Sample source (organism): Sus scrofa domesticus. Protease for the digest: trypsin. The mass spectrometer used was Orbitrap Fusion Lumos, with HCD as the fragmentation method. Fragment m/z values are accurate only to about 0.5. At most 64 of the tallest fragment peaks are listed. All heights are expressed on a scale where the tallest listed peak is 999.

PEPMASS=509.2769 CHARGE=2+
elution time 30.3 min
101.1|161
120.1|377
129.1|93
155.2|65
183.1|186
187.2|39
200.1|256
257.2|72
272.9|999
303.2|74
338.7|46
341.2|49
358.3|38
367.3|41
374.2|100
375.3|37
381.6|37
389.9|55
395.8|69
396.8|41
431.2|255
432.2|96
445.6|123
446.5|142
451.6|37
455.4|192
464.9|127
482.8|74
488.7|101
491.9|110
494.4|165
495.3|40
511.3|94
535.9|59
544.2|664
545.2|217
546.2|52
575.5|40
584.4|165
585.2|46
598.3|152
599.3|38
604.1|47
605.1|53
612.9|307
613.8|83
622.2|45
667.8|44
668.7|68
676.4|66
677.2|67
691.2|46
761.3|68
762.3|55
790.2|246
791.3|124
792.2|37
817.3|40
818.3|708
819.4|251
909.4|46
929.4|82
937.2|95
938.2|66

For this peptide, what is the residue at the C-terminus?
K, that is, lysine.

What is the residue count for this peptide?
10 amino acid residues.

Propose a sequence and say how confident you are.
AQGYSGLSVK(+8) 0.99

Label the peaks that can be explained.
y1 (155.2), b2-NH3 (183.1), b2 (200.1), b3 (257.2), y3 (341.2), y9-H2O 2+ (464.9), y5 (511.3), y6 (598.3), y6 M+1 (599.3), b7 (677.2), y7 (761.3), y8 (818.3), y8 M+1 (819.4), y9-NH3 (929.4)

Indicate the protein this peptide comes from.
Thrombospondin-1 (THBS1, A0A8D1EM25), residues 1175 to 1184; the same sequence is also encoded elsewhere (other genes: 1).